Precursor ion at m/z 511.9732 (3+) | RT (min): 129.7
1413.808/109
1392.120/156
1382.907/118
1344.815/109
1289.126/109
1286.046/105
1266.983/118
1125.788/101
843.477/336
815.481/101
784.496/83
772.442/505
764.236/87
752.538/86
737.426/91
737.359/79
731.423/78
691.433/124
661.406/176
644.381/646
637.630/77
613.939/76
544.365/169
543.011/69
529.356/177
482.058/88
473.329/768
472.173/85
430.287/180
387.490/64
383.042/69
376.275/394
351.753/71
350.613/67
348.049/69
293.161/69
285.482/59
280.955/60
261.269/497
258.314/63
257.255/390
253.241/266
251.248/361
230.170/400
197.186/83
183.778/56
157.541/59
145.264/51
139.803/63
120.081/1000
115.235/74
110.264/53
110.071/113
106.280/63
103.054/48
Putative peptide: [TMT6plex]-SLVDQAFAPK[TMT6plex] [0.99]
Intensity explained: 50%
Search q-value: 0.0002
Source protein: Uncharacterized protein (MGAL_10B031643, A0A8B6FV73)
Location: 375-384
Measured neutral mass: 1532.898 Da
Residues whose order the peaks leave open: S1-L2
Peak identities: 120.081 = imm. F | 473.329 = y2 | 644.381 = b4 | 772.442 = b5 | 230.170 = whole tag | 376.275 = y1 | 843.477 = b6 | 430.287 = b2 | 529.356 = b3 | 544.365 = y3 | 691.433 = y4 | 815.481 = a6

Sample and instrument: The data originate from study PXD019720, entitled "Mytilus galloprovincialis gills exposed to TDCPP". The sample analysed here came from Mytilus galloprovincialis. The sample: run type: fraction series; material: gills; mixed conditions: control, solvent control (acetone) and TDCPP 10 µg/L at 7 and 28 days; extract: high pH reversed-phase peptide fraction; fraction: fraction 6. The digesting enzyme was trypsin. Tandem mass spectra were obtained on LTQ Orbitrap Elite.